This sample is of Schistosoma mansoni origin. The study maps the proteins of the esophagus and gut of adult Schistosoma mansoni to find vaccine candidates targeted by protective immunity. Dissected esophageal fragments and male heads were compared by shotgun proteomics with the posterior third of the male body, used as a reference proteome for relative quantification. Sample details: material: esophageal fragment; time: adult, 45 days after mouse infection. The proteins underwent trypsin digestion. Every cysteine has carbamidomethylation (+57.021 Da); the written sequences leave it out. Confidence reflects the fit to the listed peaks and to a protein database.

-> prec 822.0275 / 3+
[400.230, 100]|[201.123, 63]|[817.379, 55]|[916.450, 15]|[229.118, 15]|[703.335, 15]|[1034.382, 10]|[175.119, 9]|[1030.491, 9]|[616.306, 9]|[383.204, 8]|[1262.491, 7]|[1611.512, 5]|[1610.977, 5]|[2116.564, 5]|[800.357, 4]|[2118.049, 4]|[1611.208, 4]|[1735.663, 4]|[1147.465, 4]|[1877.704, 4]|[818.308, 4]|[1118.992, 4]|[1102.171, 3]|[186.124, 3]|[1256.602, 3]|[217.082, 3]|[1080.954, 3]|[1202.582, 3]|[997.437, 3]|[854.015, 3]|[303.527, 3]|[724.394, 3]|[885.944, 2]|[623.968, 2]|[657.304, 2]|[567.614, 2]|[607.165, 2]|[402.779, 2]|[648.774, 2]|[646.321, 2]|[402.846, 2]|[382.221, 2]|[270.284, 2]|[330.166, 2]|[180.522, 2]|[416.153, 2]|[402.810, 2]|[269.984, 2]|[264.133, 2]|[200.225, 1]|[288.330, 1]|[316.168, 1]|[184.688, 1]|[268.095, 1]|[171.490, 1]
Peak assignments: y1 at 175.12 | a2 at 201.12 | internal-TD at 217.08 | b2 at 229.12 | b3 at 330.17 | y3-H2O at 382.22 | y3-NH3 at 383.20 | y3 at 400.23 | y5 at 616.31 | y6 at 703.34 | y7-NH3 at 800.36 | y7 at 817.38 | y8 at 916.45 | y9 at 1030.49 | b9 at 1147.47 | y11 at 1202.58 | b10 at 1262.49
Assignment: DITDECERQDTANVNSTDPQR - 0.99
Precursor error: +1.6 ppm
Backbone bonds with an ion: 11 of 20
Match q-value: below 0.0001
Source protein: Putative arf gtpase-activating protein (A0A3Q0KTV1)
Order not shown by the fragments: D1-I2, D4-Q9, T11-A12, T17-D18, P19-Q20